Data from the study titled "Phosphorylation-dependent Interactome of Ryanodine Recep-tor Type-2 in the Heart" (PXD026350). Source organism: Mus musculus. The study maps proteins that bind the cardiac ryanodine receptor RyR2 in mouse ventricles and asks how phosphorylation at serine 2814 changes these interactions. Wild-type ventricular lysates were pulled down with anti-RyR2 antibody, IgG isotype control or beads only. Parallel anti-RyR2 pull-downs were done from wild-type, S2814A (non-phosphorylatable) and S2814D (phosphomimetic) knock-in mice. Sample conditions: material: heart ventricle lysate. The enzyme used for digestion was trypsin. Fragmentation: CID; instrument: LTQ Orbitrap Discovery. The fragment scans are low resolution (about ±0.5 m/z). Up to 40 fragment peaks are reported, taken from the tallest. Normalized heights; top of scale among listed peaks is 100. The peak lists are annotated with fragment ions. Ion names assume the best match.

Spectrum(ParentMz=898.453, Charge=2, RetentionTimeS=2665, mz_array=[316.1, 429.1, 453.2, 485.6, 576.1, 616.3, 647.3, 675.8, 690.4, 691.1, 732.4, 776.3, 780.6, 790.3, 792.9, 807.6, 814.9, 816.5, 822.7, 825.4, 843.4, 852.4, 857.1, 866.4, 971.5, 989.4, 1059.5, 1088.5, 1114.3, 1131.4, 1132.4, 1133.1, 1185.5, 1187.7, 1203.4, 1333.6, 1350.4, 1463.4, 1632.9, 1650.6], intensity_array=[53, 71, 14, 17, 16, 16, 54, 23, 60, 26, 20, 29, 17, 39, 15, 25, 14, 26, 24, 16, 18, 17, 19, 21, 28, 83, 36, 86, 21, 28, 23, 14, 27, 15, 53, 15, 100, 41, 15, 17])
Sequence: unassigned